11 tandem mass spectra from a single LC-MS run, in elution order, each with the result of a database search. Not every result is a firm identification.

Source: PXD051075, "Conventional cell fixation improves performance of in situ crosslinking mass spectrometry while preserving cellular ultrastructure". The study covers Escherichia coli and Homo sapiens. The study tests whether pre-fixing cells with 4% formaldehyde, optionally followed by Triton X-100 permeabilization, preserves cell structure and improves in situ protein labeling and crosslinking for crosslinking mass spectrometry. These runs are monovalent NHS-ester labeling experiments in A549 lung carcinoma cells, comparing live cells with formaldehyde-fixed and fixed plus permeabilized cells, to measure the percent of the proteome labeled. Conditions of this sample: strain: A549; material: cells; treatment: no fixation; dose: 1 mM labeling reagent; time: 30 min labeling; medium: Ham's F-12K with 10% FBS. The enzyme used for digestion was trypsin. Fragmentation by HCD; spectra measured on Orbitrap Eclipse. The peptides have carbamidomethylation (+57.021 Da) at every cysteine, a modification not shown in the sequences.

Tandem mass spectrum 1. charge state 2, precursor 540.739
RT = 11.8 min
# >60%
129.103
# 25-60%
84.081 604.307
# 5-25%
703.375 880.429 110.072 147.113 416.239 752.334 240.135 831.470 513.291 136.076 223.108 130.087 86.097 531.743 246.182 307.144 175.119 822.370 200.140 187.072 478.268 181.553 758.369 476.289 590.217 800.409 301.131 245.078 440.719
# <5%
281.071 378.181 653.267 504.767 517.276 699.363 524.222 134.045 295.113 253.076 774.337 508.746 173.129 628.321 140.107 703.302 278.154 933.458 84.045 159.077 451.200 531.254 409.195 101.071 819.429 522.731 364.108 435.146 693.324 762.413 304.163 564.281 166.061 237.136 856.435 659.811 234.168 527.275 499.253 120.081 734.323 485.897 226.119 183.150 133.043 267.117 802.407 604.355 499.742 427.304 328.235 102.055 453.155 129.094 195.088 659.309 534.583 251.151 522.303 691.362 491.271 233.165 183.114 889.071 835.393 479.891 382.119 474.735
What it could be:
1) (+42.01)-MASEELACK, probability 90%
Elemental formula: C43H73N11O17S2
Calculated monoisotopic mass: 1079.4627 Da
Matched intensity: 34%
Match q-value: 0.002
Protein's organism: Homo sapiens
Fragment annotation: 84.045 Imm-E-H2O | 84.081 Imm-K-NH3 | 86.097 Imm-L/I | 102.055 Imm-E | 129.103 y1-H2O | 130.087 y1-NH3 | 133.043 Imm-C(cam) | 147.113 y1 | 307.144 y2 | 378.181 y3 | 491.271 y4 | 531.743 prec-H2O 2+ | 590.217 b5 | 703.302 b6 | 774.337 b7
Likely interfering peptide: AKKVEDMMK (2+, m/z 540.28): 200.140 b2 | 278.154 y2 | 328.235 b3 | 409.195 y3 | 427.304 b4 | 524.222 y4 | 653.267 y5 | 752.334 y6 | 880.429 y7 | 933.458 b8

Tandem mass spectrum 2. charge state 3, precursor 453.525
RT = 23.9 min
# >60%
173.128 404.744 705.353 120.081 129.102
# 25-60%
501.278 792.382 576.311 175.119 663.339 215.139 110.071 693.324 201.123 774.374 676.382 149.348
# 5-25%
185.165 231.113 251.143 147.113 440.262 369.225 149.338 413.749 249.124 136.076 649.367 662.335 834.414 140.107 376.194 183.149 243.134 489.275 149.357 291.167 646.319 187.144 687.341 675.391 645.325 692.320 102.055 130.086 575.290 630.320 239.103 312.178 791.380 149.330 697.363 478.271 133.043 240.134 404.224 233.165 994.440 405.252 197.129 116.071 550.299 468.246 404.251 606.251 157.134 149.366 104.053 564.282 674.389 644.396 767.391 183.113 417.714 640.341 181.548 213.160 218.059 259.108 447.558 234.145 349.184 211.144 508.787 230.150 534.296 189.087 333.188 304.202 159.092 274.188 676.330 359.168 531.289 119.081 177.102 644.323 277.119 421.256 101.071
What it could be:
1) FGCCSAAHYSAK, probability 90%
Elemental formula: C57H83N17O18S2
Calculated monoisotopic mass: 1357.5543 Da
Matched intensity: 18%
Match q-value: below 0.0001
Protein's organism: Homo sapiens
Fragment annotation: 110.071 Imm-H | 120.081 Imm-F | 129.102 y1-H2O | 130.086 y1-NH3 | 133.043 Imm-C(cam) | 136.076 Imm-Y | 147.113 y1 | 177.102 a2 | 201.123 y2-NH3 | 417.714 y8 2+ | 468.246 y4 | 606.251 y11 2+ | 834.414 y8 | 994.440 y9
Likely interfering peptide: SLESINSR (2+, m/z 453.24): 175.119 y1 | 376.194 y3 | 489.275 y4 | 576.311 y5 | 644.323 b6 | 705.353 y6

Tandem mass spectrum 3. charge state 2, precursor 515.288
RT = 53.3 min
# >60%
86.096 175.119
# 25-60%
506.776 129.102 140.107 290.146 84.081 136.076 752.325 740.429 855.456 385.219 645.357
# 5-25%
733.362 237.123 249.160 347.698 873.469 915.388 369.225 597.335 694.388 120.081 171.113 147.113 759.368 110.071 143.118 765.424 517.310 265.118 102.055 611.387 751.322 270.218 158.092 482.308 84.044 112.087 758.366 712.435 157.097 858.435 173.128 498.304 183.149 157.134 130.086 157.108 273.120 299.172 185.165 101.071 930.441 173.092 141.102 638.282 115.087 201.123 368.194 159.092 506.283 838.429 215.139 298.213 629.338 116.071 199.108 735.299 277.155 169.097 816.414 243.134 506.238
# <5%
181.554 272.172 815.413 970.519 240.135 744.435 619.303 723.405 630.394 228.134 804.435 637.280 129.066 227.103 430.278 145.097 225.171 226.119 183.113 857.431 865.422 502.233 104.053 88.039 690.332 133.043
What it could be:
1) QKQIDEIR, probability 65%
2) none of these, probability 35%
Fragment annotation: 84.044 Imm-E-H2O | 84.081 Imm-K-NH3 | 86.096 Imm-L/I | 88.039 Imm-D | 101.071 a1 | 102.055 Imm-E | 112.087 Imm-R-NH3 | 157.108 y1-H2O | 158.092 y1-NH3 | 175.119 y1 | 240.135 b2-NH3 | 368.194 b3-NH3 | 385.219 b3 | 498.304 b4 | 506.283 prec-H2O 2+ | 506.776 prec-NH3 2+ | 645.357 y5 | 838.429 b7-NH3 | 855.456 b7

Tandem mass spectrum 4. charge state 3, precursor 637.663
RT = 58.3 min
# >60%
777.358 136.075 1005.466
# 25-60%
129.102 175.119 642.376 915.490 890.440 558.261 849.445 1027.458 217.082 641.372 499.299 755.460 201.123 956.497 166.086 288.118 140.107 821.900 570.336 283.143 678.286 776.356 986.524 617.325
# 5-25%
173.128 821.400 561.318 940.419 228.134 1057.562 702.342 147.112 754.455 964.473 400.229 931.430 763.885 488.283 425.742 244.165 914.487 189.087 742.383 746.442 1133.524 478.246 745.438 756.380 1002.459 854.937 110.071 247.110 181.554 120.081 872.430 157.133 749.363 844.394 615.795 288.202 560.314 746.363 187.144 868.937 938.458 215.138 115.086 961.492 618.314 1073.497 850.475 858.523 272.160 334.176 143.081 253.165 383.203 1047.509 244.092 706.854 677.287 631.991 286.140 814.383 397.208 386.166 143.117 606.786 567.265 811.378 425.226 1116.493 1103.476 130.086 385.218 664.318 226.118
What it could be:
1) IRDNWNRPICSVPGAR, probability 90%
Elemental formula: C81H131N29O23S
Calculated monoisotopic mass: 1909.9693 Da
Matched intensity: 17%
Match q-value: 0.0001
Protein's organism: Homo sapiens
Fragment annotation: 175.119 y1 | 253.165 b2-NH3 | 383.203 y4-NH3 | 385.218 b3 | 400.229 y4 | 478.246 b7 2+ | 499.299 y5 | 631.991 prec-NH3 3+ | 746.363 y7 | 756.380 b12 2+ | 763.885 y13 2+ | 821.400 y14 2+ | 821.900 y14 2+ iso1 | 868.937 b15 2+ | 890.440 y15-H2O 2+ | 938.458 b7-NH3 | 956.497 y9
Likely interfering peptide: AAQDLCEEALR (2+, m/z 638.30): 143.081 b2 | 288.202 y2 | 386.166 b4 | 488.283 y4 | 617.325 y5 | 777.358 y6 | 1005.466 y8 | 1133.524 y9

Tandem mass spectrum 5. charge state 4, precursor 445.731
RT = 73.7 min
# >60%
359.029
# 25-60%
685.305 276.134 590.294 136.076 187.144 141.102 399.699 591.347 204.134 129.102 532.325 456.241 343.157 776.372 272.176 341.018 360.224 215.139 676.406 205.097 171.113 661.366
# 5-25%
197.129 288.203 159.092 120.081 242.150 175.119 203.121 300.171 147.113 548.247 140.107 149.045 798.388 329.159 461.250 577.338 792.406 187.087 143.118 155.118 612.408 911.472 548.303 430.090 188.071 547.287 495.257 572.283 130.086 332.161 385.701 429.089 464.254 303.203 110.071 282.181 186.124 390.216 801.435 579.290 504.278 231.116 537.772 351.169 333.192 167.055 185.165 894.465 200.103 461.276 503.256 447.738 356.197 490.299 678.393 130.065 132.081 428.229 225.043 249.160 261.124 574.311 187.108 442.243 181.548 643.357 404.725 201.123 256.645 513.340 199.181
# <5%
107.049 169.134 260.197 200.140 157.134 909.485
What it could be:
1) ERFDHILYTGSTGVGK, probability 99%
Elemental formula: C79H122N22O25
Calculated monoisotopic mass: 1778.8951 Da
Matched intensity: 28%
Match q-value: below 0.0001
Protein's organism: Homo sapiens
Fragment annotation: 110.071 Imm-H | 120.081 Imm-F | 129.102 y1-H2O | 130.086 y1-NH3 | 136.076 Imm-Y | 147.113 y1 | 186.124 y2-H2O | 187.108 y2-NH3 | 204.134 y2 | 303.203 y3 | 343.157 b5 2+ | 360.224 y4 | 399.699 b6 2+ | 456.241 b7 2+ | 461.276 y5 | 537.772 b8 2+ | 548.247 b4 | 548.303 y6 | 579.290 b9-H2O 2+ | 685.305 b5 | 798.388 b6 | 911.472 b7
Likely interfering peptide: LWEAGWK (2+, m/z 445.23): 300.171 b2 | 333.192 y2 | 390.216 y3 | 461.250 y4 | 590.294 y5 | 776.372 y6

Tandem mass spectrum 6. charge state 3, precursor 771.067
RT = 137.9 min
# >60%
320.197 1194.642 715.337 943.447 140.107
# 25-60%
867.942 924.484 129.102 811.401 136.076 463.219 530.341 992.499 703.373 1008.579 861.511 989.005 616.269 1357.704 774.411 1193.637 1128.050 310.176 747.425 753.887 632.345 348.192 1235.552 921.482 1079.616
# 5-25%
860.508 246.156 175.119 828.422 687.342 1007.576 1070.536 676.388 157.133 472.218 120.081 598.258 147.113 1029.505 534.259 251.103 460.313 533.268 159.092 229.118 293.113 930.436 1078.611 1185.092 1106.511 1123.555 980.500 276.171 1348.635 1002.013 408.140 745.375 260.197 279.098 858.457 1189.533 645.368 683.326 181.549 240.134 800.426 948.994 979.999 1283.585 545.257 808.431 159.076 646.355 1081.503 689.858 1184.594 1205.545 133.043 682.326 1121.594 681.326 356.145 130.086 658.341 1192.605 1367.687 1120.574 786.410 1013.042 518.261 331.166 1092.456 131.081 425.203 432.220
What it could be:
1) SAEKEISLWFKPEELVDYK, probability 90%
Elemental formula: C108H163N23O33
Calculated monoisotopic mass: 2310.1784 Da
Matched intensity: 13%
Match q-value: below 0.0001
Protein's organism: Homo sapiens
Fragment annotation: 120.081 Imm-F | 129.102 y1-H2O | 130.086 y1-NH3 | 131.081 a2 | 136.076 Imm-Y | 147.113 y1 | 159.076 b2 | 159.092 Imm-W | 310.176 y2 | 425.203 y3 | 545.257 b5 | 658.341 b6 | 745.375 b7 | 858.457 b8 | 992.499 y8
Likely interfering peptide: KICALDDNVCMAFAGLTADAR (3+, m/z 771.37): 175.119 y1 | 246.156 y2 | 432.220 y4 | 533.268 y5 | 646.355 y6 | 703.373 y7 | 774.411 y8 | 921.482 y9 | 930.436 b8 | 1029.505 b9 | 1123.555 y11 | 1189.533 b10 | 1283.585 y12

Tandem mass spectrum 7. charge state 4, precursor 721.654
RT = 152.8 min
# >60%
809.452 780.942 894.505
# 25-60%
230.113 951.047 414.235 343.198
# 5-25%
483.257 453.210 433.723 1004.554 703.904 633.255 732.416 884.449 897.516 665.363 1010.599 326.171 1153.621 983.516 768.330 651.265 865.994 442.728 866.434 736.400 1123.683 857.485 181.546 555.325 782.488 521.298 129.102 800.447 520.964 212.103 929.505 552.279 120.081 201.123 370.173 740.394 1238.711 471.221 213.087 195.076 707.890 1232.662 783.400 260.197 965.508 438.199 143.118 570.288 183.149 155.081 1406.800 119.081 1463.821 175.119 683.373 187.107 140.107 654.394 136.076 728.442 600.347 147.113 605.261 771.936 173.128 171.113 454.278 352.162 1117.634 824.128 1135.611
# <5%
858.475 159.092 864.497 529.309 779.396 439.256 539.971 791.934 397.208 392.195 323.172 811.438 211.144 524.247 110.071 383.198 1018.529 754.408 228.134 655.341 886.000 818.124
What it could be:
1) TQIAPGSQTVLGIGPGPADLIDKVTGHLK, probability 99%
Elemental formula: C128H215N35O40
Calculated monoisotopic mass: 2882.5866 Da
Matched intensity: 68%
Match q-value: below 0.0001
Protein's organism: Homo sapiens
Fragment annotation: 110.071 Imm-H | 129.102 y1-H2O | 143.118 internal-LG-CO | 147.113 y1 | 155.081 internal-PG | 171.113 internal-LG | 173.128 internal-TV-CO | 201.123 internal-TV | 212.103 b2-H2O | 213.087 b2-NH3 | 228.134 internal-GIG | 230.113 b2 | 260.197 y2 | 323.172 internal-PGPA | 326.171 b3-NH3 | 343.198 b3 | 370.173 internal-PGSQ | 397.208 b4-NH3 | 414.235 b4 | 438.199 internal-PGPAD | 454.278 y4 | 471.221 internal-PGSQT | 520.964 y15 3+ | 521.298 y15 3+ iso1 | 539.971 y16 3+ | 555.325 y5 | 570.288 internal-PGSQTV | 654.394 y6 | 655.341 b7 | 703.904 y13 2+ | 732.416 y14 2+ | 771.936 y15-H2O 2+ | 780.942 y15 2+ | 782.488 y7 | 783.400 b8 | 800.447 y16-H2O 2+ | 809.452 y16 2+ | 824.128 y25 3+ | 857.485 y17-NH3 2+ | 865.994 y17 2+ | 866.434 b9-H2O | 884.449 b9 | 886.000 y18-NH3 2+ | 894.505 y18 2+ | 897.516 y8 | 951.047 y19 2+ | 965.508 b10-H2O | 983.516 b10 | 1010.599 y9 | 1123.683 y10 | 1135.611 b12-H2O | 1153.621 b12 | 1238.711 y11 | 1406.800 y13 | 1463.821 y14

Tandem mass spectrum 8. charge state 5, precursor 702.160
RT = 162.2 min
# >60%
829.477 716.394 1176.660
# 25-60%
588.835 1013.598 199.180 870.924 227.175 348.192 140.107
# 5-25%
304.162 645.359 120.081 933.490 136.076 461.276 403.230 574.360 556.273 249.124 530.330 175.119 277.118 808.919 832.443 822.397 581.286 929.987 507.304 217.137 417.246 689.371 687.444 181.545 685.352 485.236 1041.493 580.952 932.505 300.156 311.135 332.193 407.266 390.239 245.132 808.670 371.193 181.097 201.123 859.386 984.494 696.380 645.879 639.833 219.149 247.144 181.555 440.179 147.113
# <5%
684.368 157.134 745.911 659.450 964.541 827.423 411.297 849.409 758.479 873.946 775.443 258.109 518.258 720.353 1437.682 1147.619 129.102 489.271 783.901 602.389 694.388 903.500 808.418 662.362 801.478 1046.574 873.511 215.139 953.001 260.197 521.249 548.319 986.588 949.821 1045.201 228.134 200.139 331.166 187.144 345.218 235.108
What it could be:
1) FEVGDIMLIRDHINLPGFSGQNPLRGPNDER, probability 90%
Elemental formula: C153H240N46O47S
Calculated monoisotopic mass: 3505.7525 Da
Matched intensity: 17%
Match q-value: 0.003
Protein's organism: Homo sapiens
Fragment annotation: 120.081 Imm-F | 175.119 y1 | 249.124 a2 | 277.118 b2 | 304.162 y2 | 348.192 a3 | 580.952 y16 3+ | 581.286 y16 3+ iso1 | 720.353 y13 2+ | 822.397 y15 2+ | 827.423 b14 2+ | 870.924 y16 2+ | 984.494 y18 2+

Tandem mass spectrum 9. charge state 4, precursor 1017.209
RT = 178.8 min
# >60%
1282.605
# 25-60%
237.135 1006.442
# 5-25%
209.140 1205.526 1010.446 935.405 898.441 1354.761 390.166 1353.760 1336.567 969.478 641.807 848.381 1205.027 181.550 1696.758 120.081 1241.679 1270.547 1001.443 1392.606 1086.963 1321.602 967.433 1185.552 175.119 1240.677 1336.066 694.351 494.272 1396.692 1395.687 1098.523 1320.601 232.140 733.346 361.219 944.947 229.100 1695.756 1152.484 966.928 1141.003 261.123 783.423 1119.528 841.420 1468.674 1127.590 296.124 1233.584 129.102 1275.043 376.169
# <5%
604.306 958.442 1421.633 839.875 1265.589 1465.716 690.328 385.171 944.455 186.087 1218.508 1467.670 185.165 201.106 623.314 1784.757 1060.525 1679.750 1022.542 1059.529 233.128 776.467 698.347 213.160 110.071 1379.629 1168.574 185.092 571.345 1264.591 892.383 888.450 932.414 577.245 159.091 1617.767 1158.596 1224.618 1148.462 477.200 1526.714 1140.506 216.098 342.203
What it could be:
1) HVPGASFFDIEECRDTASPYEMMLPSEAGFAEYVGR, probability 99%
Elemental formula: C179H261N45O58S3
Calculated monoisotopic mass: 4064.8019 Da
Matched intensity: 57%
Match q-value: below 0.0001
Protein's organism: Homo sapiens
Fragment annotation: 110.071 Imm-H | 120.081 Imm-F | 175.119 y1 | 185.092 internal-SP | 209.140 a2 | 216.098 internal-GAS | 232.140 y2 | 233.128 internal-PY-CO | 237.135 b2 | 261.123 internal-PY | 376.169 internal-MML | 385.171 internal-PSEA | 390.166 internal-PYE | 477.200 internal-SPYE | 494.272 y4 | 623.314 y5 | 641.807 y12 2+ | 694.351 y6 | 698.347 y13 2+ | 841.420 y7 | 898.441 y8 | 958.442 b9 | 966.928 b17 2+ | 967.433 b17 2+ iso1 | 969.478 y9 | 1001.443 b18-H2O 2+ | 1010.446 b18 2+ | 1098.523 y10 | 1140.506 b20 2+ | 1141.003 b20 2+ iso1 | 1185.552 y11 | 1205.027 b21 2+ | 1205.526 b21 2+ iso1 | 1264.591 y12-H2O | 1265.589 y12-NH3 | 1270.547 b22 2+ | 1282.605 y12 | 1336.066 b23 2+ | 1336.567 b23 2+ iso1 | 1392.606 b24 2+ | 1395.687 y13 | 1396.692 y13 iso1
Likely interfering peptide: VLELDNVKSEIIPMFSNLASDEQDSVR (3+, m/z 1016.84): 213.160 b2 | 342.203 b3 | 361.219 y3 | 604.306 y5 | 733.346 y6 | 783.423 b7 | 935.405 y8 | 1006.442 y9 | 1119.528 y10 | 1127.590 b10 | 1240.677 b11 | 1320.601 y12 | 1353.760 b12 | 1467.670 y13 | 1695.756 y15

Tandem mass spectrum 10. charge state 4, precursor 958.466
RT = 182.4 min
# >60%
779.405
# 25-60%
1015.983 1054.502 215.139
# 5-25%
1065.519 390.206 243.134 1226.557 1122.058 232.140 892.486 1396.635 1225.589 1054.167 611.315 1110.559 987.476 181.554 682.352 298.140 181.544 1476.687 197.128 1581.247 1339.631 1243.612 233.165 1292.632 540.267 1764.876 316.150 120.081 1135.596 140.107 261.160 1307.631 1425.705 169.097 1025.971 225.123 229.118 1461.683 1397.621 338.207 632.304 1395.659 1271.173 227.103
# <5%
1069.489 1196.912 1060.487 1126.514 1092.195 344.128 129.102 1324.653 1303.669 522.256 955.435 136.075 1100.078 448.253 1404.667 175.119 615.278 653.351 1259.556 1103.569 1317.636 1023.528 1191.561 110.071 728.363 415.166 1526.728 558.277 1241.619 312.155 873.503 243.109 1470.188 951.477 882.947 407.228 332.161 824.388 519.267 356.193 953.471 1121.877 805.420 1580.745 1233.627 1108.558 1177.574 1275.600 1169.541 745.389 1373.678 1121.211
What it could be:
1) ELLDSLPMDAYTHGCILHPELTVDSMIPAYATTR, probability 99%
Elemental formula: C168H264N42O54S3
Calculated monoisotopic mass: 3829.8365 Da
Matched intensity: 49%
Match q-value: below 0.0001
Protein's organism: Homo sapiens
Fragment annotation: 110.071 Imm-H | 136.075 Imm-Y | 169.097 internal-PA | 175.119 y1 | 215.139 a2 | 225.123 b2-H2O | 227.103 internal-PE | 229.118 internal-LD | 243.134 b2 | 298.140 internal-LDS-H2O | 316.150 internal-LDS | 332.161 internal-PAY | 338.207 b3-H2O | 344.128 internal-PMD | 390.206 y7 2+ | 415.166 internal-PMDA | 448.253 y4 | 540.267 b5-H2O | 558.277 b5 | 611.315 y5 | 653.351 b6-H2O | 682.352 y6 | 779.405 y7 | 882.947 y16 2+ | 892.486 y8 | 951.477 y17 2+ | 1023.528 y9 | 1054.167 y28 3+ | 1110.559 y10 | 1196.912 y32 3+ | 1225.589 y11 | 1241.619 y22 2+ | 1307.631 y12-NH3 | 1324.653 y12 | 1373.678 y24 2+ | 1395.659 b25-H2O 2+ | 1404.667 b25 2+ | 1425.705 y13 | 1470.188 b26 2+ | 1526.728 b27 2+ | 1580.745 y28 2+ | 1581.247 y28 2+ iso1 | 1764.876 y16
Likely interfering peptide: LFENQLVGPESIAHIGDVMFTGTADGR (3+, m/z 958.81): 232.140 y2 | 261.160 b2 | 632.304 b5 | 745.389 b6 | 824.388 y8 | 955.435 y9 | 1054.502 y10 | 1339.631 y13 | 1476.687 y14

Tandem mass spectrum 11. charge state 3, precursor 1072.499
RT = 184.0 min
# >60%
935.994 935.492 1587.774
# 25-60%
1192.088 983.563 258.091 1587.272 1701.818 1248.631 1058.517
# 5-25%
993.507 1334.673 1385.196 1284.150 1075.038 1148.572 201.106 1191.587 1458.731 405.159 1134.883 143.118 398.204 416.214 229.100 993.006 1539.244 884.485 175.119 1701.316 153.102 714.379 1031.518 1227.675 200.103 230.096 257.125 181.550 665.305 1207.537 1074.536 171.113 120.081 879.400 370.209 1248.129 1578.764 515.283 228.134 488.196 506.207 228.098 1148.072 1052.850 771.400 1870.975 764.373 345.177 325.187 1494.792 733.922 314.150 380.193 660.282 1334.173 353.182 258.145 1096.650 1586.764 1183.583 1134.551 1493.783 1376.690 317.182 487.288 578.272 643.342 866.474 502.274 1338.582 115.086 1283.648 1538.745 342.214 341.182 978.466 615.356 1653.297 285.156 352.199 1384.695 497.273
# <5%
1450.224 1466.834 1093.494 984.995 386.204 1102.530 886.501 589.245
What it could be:
1) KLMSANASDLPLSIECFMNDVDVSGTMNR, probability 90%
Elemental formula: C133H219N37O47S4
Calculated monoisotopic mass: 3214.4767 Da
Matched intensity: 7%
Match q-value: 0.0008
Protein's organism: Homo sapiens
Fragment annotation: 120.081 Imm-F | 175.119 y1 | 578.272 y5 | 665.305 y6 | 764.373 y7 | 879.400 y8 | 978.466 y9 | 1031.518 b10 | 1093.494 y10 | 1207.537 y11 | 1338.582 y12
Likely interfering peptide: AVSTGVQAGIPMPCFTTALSFYDGYRHEMLPASLIQAQR (4+, m/z 1071.78): 171.113 b2 | 258.145 b3 | 416.214 b5 | 502.274 y4 | 515.283 b6 | 615.356 y5 | 643.342 b7 | 714.379 b8 | 771.400 b9 | 884.485 b10 | 983.563 y9 | 1096.650 y10 | 1493.783 y13